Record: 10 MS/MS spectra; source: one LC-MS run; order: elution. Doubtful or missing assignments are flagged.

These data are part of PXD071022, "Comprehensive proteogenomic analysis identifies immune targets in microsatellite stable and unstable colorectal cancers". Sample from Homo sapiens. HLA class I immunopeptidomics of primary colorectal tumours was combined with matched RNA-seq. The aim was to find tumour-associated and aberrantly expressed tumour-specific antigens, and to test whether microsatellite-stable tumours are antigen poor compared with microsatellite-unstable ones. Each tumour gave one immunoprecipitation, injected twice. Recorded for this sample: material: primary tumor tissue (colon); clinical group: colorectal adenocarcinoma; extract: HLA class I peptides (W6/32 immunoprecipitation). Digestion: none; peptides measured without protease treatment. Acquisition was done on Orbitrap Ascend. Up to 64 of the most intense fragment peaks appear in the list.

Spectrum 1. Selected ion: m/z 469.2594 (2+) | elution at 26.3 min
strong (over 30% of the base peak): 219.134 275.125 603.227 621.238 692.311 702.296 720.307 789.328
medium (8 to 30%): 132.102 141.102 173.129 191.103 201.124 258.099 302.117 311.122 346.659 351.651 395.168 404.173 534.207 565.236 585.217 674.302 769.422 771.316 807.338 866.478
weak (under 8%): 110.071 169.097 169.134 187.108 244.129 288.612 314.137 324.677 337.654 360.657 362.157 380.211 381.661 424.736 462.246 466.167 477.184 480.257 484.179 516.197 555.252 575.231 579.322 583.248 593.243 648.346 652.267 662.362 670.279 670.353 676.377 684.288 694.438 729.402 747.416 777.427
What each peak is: 866.48 y9+ | 191.10 y2+ | 769.42 y8+ | 141.10 a2+ | 670.35 y7+ | 110.07 H immonium | 729.40 b8-H2O+ | 169.10 b2+ | 747.42 b8+ | 424.74 b9++ | 648.35 b7+ | 324.68 b7++
Match: APVAAHTVTA (strong)
Order not shown by the fragments: A4-T7
Probable second peptide in the scan: HHSDGSVSL, 2+, precursor 469.72. Ions: 132.10 y1+ | 219.13 y2+ | 275.13 b2+ | 362.16 b3+ | 477.18 b4+ | 534.21 b5+ | 621.24 b6+ | 720.31 b7+ | 807.34 b8+

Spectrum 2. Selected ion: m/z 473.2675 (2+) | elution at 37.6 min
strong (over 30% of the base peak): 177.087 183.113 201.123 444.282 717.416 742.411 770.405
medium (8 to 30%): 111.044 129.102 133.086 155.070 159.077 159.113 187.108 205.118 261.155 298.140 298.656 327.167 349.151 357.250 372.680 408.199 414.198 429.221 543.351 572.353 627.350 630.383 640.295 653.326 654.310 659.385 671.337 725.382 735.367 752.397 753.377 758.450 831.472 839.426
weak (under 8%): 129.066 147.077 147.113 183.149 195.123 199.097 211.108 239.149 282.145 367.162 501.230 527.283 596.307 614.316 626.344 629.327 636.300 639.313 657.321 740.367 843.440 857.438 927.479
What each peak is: 717.42 y7+ | 444.28 y4+ | 201.12 a2+ | 357.25 y3+ | 630.38 y6+ | 543.35 y5+ | 298.14 b3-H2O+ | 129.10 y1-H2O+ | 211.11 b2-H2O+ | 147.11 y1+
Match: EVSSVSPLK (very strong)
Order not shown by the fragments: E1-V2, P7-L8

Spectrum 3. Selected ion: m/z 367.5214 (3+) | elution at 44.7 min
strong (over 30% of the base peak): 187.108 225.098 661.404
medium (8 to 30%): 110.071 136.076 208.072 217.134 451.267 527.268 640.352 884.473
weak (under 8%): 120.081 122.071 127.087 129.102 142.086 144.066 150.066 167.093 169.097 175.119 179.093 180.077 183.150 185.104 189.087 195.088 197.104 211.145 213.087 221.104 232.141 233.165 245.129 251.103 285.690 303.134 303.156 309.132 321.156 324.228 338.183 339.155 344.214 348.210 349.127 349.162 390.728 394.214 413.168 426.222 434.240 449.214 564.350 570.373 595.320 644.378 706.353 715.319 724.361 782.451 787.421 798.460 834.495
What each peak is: 527.27 y5+ | 110.07 H immonium | 640.35 y6+ | 884.47 y8+ | 175.12 y1+ | 120.08 F immonium | 787.42 y7+ | 189.09 a2+ | 426.22 y4+ | 185.10 y3++ | 232.14 y2+ | 394.21 y7++
Match: DTPFLTGHGR (very strong)
Order not shown by the fragments: D1-T2
Probable second peptide in the scan: DVSHPIIYR, 3+, precursor 367.20. Ions: 338.18 y2+ | 451.27 y3+ | 564.35 y4+ | 661.40 y5+ | 798.46 y6+

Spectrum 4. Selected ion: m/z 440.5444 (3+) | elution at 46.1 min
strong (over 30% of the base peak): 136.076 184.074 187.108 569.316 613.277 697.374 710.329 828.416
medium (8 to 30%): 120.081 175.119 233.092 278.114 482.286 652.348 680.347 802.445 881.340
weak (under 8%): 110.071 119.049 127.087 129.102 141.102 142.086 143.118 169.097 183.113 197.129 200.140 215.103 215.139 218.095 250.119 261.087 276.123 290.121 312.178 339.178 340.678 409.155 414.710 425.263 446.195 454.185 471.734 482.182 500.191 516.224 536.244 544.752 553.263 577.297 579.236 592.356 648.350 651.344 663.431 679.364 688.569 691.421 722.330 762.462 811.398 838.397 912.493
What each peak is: 187.11 a2+ | 569.32 y5+ | 136.08 Y immonium | 828.42 y7+ | 697.37 y6+ | 278.11 YN internal | 175.12 y1+ | 680.35 y6-NH3+ | 482.29 y4+ | 110.07 H immonium | 312.18 y2+ | 544.75 y9-NH3++ | 215.10 b2+ | 471.73 y8++ | 409.16 YNM internal | 679.36 y6-H2O+ | 553.26 y9++ | 340.68 y6-NH3++ | 414.71 y7++ | 425.26 y3+ | 250.12 YN-CO internal
Match: DVYNMQSGIHR (very strong)
Order not shown by the fragments: D1-V2

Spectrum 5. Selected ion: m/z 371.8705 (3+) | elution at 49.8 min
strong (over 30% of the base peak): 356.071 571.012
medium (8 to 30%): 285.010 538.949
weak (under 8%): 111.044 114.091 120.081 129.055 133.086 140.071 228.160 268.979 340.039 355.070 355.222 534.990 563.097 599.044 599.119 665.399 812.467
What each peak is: 812.47 y7+ | 665.40 y6+ | 120.08 F immonium
Match: ETAFGYKGLK (weak)

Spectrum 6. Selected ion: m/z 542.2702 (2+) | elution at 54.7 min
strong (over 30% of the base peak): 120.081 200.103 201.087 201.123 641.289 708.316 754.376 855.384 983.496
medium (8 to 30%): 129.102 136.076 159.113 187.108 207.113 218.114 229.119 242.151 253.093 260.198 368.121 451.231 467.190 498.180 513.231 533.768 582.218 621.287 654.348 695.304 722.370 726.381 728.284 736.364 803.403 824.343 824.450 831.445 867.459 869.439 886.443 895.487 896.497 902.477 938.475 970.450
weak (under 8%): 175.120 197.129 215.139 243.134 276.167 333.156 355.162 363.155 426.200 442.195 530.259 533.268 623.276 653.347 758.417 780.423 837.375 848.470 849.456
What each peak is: 824.34 b7+ | 253.09 b2+ | 831.45 y7+ | 695.30 b6+ | 368.12 b3+ | 260.20 y2+ | 467.19 b4+ | 582.22 b5+ | 533.27 parent-H2O++
Match: DHDVDLEKI (strong)
Order not shown by the fragments: D1-H2, K8-I9

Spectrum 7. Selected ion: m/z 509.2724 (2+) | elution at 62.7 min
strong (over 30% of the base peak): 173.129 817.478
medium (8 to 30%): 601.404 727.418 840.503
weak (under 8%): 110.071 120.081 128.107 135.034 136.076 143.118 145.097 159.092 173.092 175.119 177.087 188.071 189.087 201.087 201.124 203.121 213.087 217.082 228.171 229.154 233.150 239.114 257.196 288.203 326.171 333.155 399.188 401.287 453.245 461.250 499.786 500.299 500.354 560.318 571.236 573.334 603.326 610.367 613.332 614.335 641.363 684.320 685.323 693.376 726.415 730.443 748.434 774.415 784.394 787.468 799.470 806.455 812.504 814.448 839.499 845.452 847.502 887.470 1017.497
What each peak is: 145.10 a2+ | 845.45 y7+ | 173.09 b2+ | 774.42 y6+ | 560.32 y4+ | 461.25 y3+ | 159.09 W immonium | 333.16 y2+
Match: TAADVVKQW (strong)
Order not shown by the fragments: T1-A2, D4-V5, Q8-W9

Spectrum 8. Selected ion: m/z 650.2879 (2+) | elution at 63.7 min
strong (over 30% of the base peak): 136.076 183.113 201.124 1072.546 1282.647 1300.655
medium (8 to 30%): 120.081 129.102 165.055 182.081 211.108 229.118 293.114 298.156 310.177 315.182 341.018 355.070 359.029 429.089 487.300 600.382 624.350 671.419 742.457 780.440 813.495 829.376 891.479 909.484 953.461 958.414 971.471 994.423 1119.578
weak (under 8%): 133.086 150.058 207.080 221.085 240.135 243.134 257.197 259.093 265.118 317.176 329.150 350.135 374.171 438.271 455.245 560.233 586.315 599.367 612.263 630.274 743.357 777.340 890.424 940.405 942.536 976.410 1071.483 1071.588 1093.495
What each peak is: 136.08 Y immonium | 120.08 F immonium | 994.42 b8+ | 976.41 b8-H2O+ | 150.06 y1+ | 560.23 y10-NH3++ | 207.08 y2+ | 1093.50 b9+
Match: YHDFTTTQVGM (strong)
Order not shown by the fragments: Y1-Q8
Probable second peptide in the scan: EVYEGVWKKY, 2+, precursor 650.83. Ions: 182.08 y1+ | 229.12 b2+ | 310.18 y2+ | 438.27 y3+ | 624.35 y4+ | 780.44 y6+ | 909.48 y7+ | 1072.55 y8+ | 1119.58 b9+

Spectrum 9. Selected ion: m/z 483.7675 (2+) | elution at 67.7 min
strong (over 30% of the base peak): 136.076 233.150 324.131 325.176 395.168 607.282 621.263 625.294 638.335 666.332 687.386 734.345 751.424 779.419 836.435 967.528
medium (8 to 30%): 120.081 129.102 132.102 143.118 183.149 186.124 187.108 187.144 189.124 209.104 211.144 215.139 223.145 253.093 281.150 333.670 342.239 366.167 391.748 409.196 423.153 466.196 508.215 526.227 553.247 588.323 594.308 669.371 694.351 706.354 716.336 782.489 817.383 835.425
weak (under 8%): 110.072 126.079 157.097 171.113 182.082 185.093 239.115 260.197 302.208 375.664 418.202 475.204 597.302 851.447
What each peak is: 625.29 b6+ | 607.28 b6-H2O+ | 132.10 y1+ | 342.24 y3+ | 835.43 b8+ | 526.23 b5+ | 508.22 b5-H2O+ | 239.12 b2+ | 110.07 H immonium | 597.30 a6+
Match: THEGTVPLL (strong)
Order not shown by the fragments: T1-H2, E3-T5, P7-L8
Probable second peptide in the scan: DHAAPEITL, 2+, precursor 483.75. Ions: 233.15 y2+ | 253.09 b2+ | 324.13 b3+ | 395.17 b4+ | 621.26 b6+ | 734.35 b7+

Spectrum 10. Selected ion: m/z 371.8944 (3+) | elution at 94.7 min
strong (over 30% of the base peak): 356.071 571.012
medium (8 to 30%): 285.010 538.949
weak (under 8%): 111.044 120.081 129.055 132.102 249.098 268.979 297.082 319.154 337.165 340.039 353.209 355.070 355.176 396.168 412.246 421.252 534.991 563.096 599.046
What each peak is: 249.10 b2-H2O+ | 132.10 y1+ | 120.08 F immonium | 396.17 b3-H2O+
Match: EHFKTILLL (weak)